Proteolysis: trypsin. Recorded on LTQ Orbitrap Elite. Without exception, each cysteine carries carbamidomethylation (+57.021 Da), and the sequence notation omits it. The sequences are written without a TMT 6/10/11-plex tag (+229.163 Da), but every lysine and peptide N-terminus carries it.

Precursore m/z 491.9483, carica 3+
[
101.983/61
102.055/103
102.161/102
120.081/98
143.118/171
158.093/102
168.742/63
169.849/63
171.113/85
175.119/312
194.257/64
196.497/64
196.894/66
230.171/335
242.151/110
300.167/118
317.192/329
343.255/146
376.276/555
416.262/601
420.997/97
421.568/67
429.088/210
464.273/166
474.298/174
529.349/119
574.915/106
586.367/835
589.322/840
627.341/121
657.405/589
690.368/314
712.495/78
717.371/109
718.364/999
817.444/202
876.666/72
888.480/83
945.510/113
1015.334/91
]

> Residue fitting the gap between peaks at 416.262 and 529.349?
Measured gap 113.087 versus residue mass 113.084: a match to leucine or isoleucine (L/I).

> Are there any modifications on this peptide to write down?
No modification to report.

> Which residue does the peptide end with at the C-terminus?
R (arginine).

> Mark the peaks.
y1 +R 175.12
y3 +AA 317.19
y4 +V 416.26
y5 +I 529.35
y6 +G 586.37
y7 +A 657.41
b1 +L 343.26
b2 +M 474.30
b3 +D 589.32
b4 +E 718.36
b5 +V 817.44
b6 +A 888.48
y1-NH3 158.09
y3-NH3 300.17
a4 690.37
internal VA-CO 143.12
internal VA 171.11
internal AGI 242.15
imm E 102.06
whole tag 230.17

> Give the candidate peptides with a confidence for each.
LMDEVAGIVAAR
Probability: 99%